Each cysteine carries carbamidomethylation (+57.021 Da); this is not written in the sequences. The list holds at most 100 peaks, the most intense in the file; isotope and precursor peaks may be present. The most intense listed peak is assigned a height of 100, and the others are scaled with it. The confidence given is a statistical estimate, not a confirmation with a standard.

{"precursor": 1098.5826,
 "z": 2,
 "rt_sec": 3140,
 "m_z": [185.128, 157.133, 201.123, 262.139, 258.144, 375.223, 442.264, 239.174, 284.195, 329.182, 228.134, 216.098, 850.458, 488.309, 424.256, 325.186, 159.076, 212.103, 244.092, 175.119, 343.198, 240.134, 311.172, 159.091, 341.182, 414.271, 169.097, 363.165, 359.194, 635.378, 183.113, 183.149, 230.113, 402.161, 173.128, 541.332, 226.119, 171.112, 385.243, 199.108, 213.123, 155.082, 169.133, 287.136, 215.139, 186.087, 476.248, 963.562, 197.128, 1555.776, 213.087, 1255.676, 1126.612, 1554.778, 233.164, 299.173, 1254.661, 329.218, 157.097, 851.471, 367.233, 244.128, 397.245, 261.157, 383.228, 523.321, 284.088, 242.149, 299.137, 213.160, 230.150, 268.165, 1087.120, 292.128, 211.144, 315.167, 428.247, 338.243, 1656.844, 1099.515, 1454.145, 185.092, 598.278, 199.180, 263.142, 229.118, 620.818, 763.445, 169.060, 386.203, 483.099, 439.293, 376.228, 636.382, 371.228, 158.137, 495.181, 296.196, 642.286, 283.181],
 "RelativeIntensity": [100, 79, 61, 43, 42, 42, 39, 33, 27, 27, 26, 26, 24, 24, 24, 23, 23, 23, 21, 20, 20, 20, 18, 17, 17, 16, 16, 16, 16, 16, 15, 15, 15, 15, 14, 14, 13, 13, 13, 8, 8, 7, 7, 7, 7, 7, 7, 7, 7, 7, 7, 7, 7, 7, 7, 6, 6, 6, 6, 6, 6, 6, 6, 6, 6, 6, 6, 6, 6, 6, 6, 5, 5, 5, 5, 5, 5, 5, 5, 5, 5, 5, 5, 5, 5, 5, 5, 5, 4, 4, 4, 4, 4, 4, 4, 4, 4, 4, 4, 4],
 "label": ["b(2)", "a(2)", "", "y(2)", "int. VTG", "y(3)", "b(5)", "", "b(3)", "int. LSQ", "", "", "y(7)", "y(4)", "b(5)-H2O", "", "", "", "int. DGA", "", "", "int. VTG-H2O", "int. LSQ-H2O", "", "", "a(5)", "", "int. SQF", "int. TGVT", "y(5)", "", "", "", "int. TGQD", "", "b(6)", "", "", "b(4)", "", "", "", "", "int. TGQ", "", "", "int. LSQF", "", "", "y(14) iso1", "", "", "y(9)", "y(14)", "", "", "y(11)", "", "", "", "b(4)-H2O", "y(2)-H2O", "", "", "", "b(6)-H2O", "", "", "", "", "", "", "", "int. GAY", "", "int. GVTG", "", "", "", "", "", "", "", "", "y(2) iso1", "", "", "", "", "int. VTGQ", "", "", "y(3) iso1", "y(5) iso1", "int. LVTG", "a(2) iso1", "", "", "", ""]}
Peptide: ALVTGVTGQDGAYLSQFLLDK (0.99)
PTMs: none
Molecular formula: C99H158N24O32
Share of listed intensity explained: 53%
Cleavages seen: 13 of 20
Precursor neutral mass: 2195.151 Da
Order not fixed by the main ion series: A1-L2, G8-D10, G11-A12, Y13-L14, S15-Q16, D20-K21

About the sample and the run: Sample conditions: organism: bioreactor microbial community (Methylocystis, Pseudoxanthomonas, Meiothermus); treatment: methane with selenate as electron acceptor. The digest was prepared with trypsin. Spectra were acquired by HCD fragmentation; the instrument was Q Exactive Plus.